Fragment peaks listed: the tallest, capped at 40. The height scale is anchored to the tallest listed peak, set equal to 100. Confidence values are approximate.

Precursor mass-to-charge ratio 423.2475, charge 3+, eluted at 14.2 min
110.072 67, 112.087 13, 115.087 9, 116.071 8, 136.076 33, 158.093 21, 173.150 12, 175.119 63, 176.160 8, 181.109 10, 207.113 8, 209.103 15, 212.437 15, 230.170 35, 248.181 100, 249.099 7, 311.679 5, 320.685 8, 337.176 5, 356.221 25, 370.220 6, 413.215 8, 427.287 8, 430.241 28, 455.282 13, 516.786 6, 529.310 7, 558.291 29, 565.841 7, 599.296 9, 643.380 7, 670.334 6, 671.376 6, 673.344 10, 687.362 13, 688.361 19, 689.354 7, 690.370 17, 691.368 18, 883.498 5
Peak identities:
175.119	y1 +R
430.241	y4 +PAS
529.310	y5 +V
320.685	b4++
370.220	b5++ +V
158.093	y1-NH3
413.215	y4-NH3
207.113	y4-NH3++
883.498	y9-H2O
311.679	b4-H2O++
110.072	H immonium
112.087	R-NH3 immonium
230.170	whole tag
Putative peptide: (tmt)-HATTVVPASR
P(correct): 90%
Modified residues: a TMT 6/10/11-plex tag on the N-terminus
Molecular formula: C52[13C]4H95N16[15N]O16
Calculated mass: 1266.7247 Da
Error: -3.2 ppm
Share of listed intensity explained: 39%
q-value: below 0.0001
Protein match: Small ribosomal subunit protein uS8 (rpsH, Q31L20)
Protein's organism: Synechococcus elongatus
Order taken from the database: H1-T4, P7-S9

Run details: Sample origin: Synechococcus elongatus PCC 7942 = FACHB-805. Conditions of this sample: strain: PCC 7942. The proteins had been digested by trypsin. The mass spectrometer was Q Exactive HF.